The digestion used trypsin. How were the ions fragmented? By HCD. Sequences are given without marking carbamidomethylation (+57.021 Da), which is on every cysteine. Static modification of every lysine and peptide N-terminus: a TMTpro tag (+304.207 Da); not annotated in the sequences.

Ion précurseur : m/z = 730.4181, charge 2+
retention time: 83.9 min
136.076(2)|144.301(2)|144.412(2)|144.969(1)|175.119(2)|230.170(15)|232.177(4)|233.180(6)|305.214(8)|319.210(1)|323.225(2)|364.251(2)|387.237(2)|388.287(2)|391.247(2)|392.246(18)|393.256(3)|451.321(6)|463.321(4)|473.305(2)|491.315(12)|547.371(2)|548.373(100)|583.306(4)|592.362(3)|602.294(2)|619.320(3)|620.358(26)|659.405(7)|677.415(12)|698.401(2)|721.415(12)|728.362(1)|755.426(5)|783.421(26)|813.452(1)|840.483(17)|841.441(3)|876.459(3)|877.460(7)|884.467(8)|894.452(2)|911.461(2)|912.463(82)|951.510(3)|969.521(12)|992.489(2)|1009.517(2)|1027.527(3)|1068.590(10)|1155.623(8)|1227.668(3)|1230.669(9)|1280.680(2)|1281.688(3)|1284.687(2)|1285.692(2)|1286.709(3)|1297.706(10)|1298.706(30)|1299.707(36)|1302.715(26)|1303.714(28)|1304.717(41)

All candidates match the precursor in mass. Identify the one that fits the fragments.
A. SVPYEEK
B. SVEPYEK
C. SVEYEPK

Selected: C, SVEYEPK. The b and y ions that match come to 6 for A, 8 for B and 12 for C.

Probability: 99%
Ions assigned: Imm-Y (136.076), tag ion (305.214), a1 (364.251), b1 (392.246), y1 (451.321), a2 (463.321), b2-H2O (473.305), b2 (491.315), y2 (548.373), a3 (592.362), b3 (620.358), y3-H2O (659.405), y3 (677.415), precursor-H2O^2 (721.415), a4 (755.426), b4 (783.421), y4 (840.483), a5 (884.467), b5-H2O (894.452), b5 (912.463), y5-H2O (951.510), y5 (969.521), b6 (1009.517), y6 (1068.590)